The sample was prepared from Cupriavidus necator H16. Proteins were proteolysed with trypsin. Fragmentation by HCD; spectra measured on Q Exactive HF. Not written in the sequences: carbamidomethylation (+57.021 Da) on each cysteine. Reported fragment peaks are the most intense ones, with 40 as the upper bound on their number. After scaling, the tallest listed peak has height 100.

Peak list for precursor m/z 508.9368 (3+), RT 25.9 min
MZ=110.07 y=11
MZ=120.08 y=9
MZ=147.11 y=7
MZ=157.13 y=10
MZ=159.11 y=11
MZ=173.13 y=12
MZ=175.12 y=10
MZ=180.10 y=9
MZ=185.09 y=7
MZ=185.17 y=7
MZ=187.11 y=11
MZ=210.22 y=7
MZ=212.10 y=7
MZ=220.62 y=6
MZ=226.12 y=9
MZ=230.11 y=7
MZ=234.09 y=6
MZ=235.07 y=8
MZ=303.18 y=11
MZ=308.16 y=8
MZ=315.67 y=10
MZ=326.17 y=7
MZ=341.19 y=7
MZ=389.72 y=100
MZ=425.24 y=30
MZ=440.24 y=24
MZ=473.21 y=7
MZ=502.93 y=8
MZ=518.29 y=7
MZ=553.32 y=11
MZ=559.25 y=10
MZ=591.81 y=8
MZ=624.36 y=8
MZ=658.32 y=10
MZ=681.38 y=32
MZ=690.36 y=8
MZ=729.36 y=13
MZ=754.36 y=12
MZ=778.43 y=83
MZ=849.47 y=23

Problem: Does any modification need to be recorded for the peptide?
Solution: Yep: oxidation on M4.

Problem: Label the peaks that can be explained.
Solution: y1 at 175.12, y2 at 303.18, y3 at 440.24, y3^2 at 220.62, y4 at 553.32, y5 at 624.36, y6 at 681.38, y6^2 at 341.19, y7 at 778.43, y7^2 at 389.72, y8 at 849.47, y8^2 at 425.24, y10^2 at 518.29, y11^2 at 591.81, b2 at 230.11, y13-17^2 at 690.36, b2-18 at 212.10, b3-17 at 326.17, b4-17 at 473.21, b5-18 at 559.25, b6-18 at 658.32, b7-18 at 729.36, precursor-18^3 at 502.93, int. SV-28 at 159.11, int. SV at 187.11, int. APG at 226.12, int. M(ox)S at 235.07, immonium H at 110.07

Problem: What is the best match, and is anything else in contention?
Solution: QTLM(ox)SVAPGALHQR
Confidence: 99%
Other candidates: none close

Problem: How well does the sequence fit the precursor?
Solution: The theoretical m/z is 508.9366, which gives an error of +0.5 ppm.

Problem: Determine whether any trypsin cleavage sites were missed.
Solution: No.